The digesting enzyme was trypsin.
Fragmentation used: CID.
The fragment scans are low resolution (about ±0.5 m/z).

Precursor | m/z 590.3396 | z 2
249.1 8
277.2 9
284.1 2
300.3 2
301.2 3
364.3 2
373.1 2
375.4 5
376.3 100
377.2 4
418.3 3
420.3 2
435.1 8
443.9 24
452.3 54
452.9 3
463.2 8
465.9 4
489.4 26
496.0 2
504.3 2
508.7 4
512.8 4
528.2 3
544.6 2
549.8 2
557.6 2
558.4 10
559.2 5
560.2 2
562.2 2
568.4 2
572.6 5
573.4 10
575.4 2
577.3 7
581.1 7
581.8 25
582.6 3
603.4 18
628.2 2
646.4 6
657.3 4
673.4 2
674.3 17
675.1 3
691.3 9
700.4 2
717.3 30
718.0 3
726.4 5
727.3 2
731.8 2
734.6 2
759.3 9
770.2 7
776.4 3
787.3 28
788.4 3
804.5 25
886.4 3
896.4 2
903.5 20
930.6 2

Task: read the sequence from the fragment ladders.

Precursor m/z 590.3396 at 2+ works out to 1178.665 Da neutral mass.

y ladder (C-terminus first), start = water + proton (19.018):
y1 376.3: +357.3 = K(+229.16)
y2 489.4: +113.1 = L/I
y3 603.4: +114.0 = N
y4 717.3: +113.9 = N
y5 903.5: +186.2 = W
Delta (MH+ - last y): 276.2 = a gap that may be E + F, or E + M(+15.99), or L/I + Y (this step gives no order)

b series, read from the N-terminus, starting from a proton (1.007):
b2 277.2: +276.2 = a gap that may be E + F, or E + M(+15.99), or L/I + Y (this step gives no order)
b3 463.2: +186.0 = W
b4 577.3: +114.1 = N
b5 691.3: +114.0 = N
b6 804.5: +113.2 = L/I
The gap from the last b ion to the whole peptide (MH+, less water) is 357.2, which corresponds to K(+229.16)

From these steps alone: {276.2}WNNLK(+229.16). Leu and Ile weigh the same, so both are written L.

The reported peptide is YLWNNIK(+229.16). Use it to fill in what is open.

276.2 = YL (calculated 276.147)
Calculated mass 1178.665 Da; observed 1178.665 Da.

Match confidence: 0.99
Annotation: 376.3 (y1) | 452.3 (y5 2+) | 717.3 (y4) | 787.3 (b6-NH3) | 489.4 (y2) | 804.5 (b6) | 903.5 (y5) | 603.4 (y3) | 674.3 (b5-NH3) | 277.2 (b2) | 691.3 (b5) | 249.1 (a2) | 463.2 (b3) | 577.3 (b4) | 377.2 (y1 M+1) | 675.1 (b5-NH3 M+1) | 776.4 (a6) | 788.4 (b6-NH3 M+1) | 700.4 (y4-NH3)